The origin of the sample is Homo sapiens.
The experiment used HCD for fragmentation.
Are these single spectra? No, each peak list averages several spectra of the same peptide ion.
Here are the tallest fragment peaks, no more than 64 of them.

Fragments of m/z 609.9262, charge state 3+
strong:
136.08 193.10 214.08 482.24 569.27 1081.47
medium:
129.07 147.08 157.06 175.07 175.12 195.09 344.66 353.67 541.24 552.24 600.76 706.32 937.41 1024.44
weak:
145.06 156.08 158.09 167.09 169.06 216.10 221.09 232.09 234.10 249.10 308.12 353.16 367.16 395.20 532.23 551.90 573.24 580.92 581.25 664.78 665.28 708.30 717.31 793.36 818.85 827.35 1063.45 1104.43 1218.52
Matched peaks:
175.12,y1
395.20,y3
482.24,y4
569.27,y5
706.32,y6
353.67,y6++
793.36,y7
937.41,y9
1024.44,y10
1081.47,y11
541.24,y11++
1218.52,y12
551.90,y16+++
580.92,y17+++
175.07,b2
232.09,b3
158.09,y1-NH3
552.24,y5-NH3
344.66,y6-H2O++
1063.45,y11-H2O
532.23,y11-H2O++
600.76,y12-H2O++
157.06,b2-H2O
214.08,b3-H2O
1104.43,b12-H2O
147.08,a2
145.06,internal-SG
167.09,internal-HG-CO
193.10,internal-GY-CO
195.09,internal-HG
216.10,internal-SQ
221.09,internal-GY
308.12,internal-SGY
353.16,internal-SQH
136.08,immonium Y
Potential peptides:
- SSGYSQHGSGSSHSSGYR - 0.99
Modifications: none | Monoisotopic mass: 1826.7568 Da | Explained intensity: 90% | Bond coverage: 13 of 17 | Organism: Homo sapiens